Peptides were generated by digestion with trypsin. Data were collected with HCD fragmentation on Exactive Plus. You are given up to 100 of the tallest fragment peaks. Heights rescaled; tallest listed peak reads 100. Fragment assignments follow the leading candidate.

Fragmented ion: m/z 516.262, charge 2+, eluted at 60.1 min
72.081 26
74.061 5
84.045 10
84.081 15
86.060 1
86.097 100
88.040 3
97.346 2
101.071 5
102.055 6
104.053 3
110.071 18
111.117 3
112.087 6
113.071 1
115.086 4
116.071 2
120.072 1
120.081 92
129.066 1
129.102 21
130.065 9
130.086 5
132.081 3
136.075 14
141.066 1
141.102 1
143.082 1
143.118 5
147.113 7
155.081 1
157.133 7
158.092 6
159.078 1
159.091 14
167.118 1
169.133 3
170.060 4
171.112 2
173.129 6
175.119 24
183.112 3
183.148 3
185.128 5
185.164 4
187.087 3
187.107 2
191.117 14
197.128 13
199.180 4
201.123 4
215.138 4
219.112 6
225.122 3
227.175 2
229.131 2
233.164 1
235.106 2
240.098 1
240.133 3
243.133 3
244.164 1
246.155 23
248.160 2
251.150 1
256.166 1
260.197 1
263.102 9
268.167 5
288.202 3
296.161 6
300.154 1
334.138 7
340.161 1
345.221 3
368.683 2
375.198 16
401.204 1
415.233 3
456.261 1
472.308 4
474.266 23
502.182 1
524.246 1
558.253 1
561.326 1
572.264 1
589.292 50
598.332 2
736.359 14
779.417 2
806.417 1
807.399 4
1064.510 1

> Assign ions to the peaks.
y1 +R (175.119), y2 +A (246.155), y3 +E (375.198), y4 +V (474.266), y5 +D (589.292), y6 +F (736.359), y6++ (368.683), y7 +A (807.399), b2 +(-17.03)-QL (225.122), b3 +A (296.161), b5 +FD (558.253), y1-NH3 (158.092), y2-NH3 (229.131), y5-NH3 (572.264), a1 (84.045), a2 (197.128), a3 (268.167), int. LA-CO (157.133), int. LA (185.128), int. AF-CO (191.117), int. AF (219.112), int. FD-CO (235.106), int. FD (263.102), int. VEA (300.154), int. AFD (334.138), V immonium (72.081), L/I immonium (86.097), D immonium (88.040), Q immonium (101.071), E immonium (102.055), R-NH3 immonium (112.087), F immonium (120.081)

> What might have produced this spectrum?
(-17.03)-QLAFDVEAR
How sure: almost certain, 99%
Other possibilities: none found

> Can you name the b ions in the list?
b2, b3 and b5.